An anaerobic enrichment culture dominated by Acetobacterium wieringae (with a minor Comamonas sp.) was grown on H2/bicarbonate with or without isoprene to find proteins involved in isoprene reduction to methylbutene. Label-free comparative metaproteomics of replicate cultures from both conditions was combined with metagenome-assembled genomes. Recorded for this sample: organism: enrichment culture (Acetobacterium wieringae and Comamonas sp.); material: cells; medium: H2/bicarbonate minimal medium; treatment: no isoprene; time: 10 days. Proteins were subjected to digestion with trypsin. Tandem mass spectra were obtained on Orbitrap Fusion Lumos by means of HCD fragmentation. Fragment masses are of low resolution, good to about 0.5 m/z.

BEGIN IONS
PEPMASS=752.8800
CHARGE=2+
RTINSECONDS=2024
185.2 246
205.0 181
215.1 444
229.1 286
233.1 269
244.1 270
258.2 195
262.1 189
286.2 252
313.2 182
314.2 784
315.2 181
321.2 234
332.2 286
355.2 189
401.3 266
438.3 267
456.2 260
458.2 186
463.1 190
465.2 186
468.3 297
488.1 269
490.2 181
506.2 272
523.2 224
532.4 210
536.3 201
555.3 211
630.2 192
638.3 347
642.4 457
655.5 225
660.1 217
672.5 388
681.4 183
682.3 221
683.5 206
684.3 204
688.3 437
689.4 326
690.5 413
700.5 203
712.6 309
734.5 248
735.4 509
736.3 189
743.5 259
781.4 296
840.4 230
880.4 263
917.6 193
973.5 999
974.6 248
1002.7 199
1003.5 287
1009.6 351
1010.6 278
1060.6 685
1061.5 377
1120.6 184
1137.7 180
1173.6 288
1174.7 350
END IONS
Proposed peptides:
- MTVLSPADAIETEK - 0.99
Mods: none
Calculated monoisotopic mass: 1503.7491 Da
Intensity explained: 32%
Backbone bonds with an ion: 7 of 13
Order not fixed by the main ion series: M1-T2, P6-A7, A9-I10, E11-K14
Labelled peaks: 215.1: b2-H2O, 233.1: b2, 258.2: y2-H2O, 314.2: b3-H2O, 332.2: b3, 506.2: y4, 532.4: b5, 682.3: b7-H2O, 690.5: y6, 700.5: b7, 973.5: y9, 974.6: y9 isotope, 1060.6: y10, 1061.5: y10 isotope, 1173.6: y11